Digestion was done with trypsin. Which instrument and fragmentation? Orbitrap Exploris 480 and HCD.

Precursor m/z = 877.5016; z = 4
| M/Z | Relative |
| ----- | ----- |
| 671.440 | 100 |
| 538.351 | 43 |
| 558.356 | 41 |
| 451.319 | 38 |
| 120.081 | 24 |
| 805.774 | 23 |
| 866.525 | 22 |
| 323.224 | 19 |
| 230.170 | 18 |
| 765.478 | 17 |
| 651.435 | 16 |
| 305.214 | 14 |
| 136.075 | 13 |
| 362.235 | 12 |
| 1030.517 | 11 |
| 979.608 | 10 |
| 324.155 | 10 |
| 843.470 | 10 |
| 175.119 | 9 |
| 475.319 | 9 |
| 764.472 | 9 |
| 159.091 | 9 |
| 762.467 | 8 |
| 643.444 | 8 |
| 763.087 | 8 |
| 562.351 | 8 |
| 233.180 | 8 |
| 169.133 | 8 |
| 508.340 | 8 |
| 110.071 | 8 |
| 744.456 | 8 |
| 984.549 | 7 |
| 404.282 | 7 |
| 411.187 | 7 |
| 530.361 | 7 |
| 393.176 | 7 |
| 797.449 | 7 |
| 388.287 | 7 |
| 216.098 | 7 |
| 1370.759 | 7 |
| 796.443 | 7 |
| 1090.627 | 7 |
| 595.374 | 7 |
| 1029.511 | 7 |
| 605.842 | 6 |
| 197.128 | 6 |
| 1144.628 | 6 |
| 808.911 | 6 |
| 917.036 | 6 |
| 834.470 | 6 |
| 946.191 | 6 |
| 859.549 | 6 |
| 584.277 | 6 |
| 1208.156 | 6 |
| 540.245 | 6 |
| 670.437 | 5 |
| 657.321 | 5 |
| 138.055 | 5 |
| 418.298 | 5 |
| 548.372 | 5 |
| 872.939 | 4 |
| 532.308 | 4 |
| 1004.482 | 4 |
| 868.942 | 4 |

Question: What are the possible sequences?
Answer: (tmtpro)-GPVLPPESFVVLHRPNQDQILTNLSK(tmtpro) 0.99

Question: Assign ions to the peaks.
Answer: imm. H 110.07, imm. F 120.08, internal-PV-28 169.13, internal-PV 197.13, internal-TN 216.10, whole tag 305.21, internal-PPE 324.16, b(1) 362.24, internal-PPES 411.19, y(1) 451.32, a(3) 530.36, y(2) 538.35, b(3) 558.36, a(4) 643.44, y(3) 651.44, internal-PPESFV 657.32, b(4) 671.44, b(18)^3+ 763.09, y(4) 765.48, b(19)^3+ 805.77, b(20)^3+ 843.47, y(5) 866.53, b(14)^2+ 917.04, y(22)^3+ 946.19, y(6) 979.61, y(14)^2+ 984.55, y(16)^2+ 1090.63, b(19)^2+ 1208.16

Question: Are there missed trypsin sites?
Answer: Missed cleavages: none.

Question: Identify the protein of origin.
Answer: Procollagen C-endopeptidase enhancer 1 (PCOLCE, Q15113), residues 409 to 434.